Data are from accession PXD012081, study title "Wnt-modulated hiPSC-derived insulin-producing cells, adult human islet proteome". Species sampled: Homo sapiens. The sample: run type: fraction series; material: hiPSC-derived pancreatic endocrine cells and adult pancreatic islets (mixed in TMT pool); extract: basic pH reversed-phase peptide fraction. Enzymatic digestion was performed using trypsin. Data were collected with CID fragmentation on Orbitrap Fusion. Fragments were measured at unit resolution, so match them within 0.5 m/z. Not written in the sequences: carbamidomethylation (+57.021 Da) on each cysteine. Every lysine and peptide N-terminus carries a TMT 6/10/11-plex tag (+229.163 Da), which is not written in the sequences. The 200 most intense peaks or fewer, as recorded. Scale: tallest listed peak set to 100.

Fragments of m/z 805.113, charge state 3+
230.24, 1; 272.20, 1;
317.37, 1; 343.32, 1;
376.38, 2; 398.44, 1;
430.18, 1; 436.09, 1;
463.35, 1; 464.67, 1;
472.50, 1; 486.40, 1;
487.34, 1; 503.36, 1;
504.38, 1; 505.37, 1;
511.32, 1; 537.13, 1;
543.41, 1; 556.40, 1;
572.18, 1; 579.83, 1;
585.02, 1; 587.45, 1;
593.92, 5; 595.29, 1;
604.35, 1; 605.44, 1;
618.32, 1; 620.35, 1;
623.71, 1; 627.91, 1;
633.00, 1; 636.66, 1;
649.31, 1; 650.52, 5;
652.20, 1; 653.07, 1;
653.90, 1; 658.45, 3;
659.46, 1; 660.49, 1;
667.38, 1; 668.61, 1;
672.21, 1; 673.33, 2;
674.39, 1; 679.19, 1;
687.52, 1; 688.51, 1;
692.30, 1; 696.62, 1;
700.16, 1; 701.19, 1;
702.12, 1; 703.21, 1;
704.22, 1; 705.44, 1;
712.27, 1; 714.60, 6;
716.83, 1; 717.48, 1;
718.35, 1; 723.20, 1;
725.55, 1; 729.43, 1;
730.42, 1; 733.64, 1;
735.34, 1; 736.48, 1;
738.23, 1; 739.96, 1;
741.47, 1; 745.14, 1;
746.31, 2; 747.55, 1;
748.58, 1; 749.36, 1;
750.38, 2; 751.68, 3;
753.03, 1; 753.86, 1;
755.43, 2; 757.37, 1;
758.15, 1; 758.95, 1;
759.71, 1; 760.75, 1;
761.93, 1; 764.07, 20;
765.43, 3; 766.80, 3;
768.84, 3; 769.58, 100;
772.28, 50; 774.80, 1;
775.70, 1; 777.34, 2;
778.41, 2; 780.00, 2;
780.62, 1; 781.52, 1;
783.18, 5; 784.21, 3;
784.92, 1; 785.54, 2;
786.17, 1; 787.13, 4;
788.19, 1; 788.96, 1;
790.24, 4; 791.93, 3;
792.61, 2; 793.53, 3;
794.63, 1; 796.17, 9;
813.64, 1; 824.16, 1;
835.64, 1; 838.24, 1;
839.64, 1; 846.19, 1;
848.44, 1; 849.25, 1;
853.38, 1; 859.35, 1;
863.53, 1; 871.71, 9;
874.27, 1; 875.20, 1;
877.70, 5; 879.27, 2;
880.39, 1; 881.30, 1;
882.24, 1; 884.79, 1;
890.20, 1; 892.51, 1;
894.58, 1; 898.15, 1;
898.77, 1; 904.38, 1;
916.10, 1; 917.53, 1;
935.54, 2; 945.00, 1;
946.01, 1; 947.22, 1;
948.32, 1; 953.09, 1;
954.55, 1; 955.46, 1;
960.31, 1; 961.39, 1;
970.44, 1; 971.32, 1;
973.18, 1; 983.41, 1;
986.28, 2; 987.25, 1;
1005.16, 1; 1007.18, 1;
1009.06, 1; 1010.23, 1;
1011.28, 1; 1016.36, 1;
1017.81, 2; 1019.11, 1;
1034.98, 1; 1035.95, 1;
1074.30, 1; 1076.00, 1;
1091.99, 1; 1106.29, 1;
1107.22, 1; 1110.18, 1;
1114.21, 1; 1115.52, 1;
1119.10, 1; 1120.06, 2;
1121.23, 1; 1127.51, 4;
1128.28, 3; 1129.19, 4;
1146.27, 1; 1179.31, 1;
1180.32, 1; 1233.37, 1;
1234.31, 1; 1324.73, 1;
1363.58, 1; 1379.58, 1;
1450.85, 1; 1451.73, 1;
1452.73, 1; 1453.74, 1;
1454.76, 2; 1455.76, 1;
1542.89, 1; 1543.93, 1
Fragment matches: y8 871.71, b7 2+ 593.92, b8 2+ 650.52, b9 2+ 714.60, b3-H2O 765.43, y14 2+ or b10 2+ 772.28
Call: KPVSTTNLQDP(ox)GVLGCPR
Confidence: 0.45
Runners-up: KPVSTTNLQDPGVLGCP(ox)R (0.05); none of these (0.50)
The doubt is over which residue is modified.
Measured neutral mass: 2412.317 Da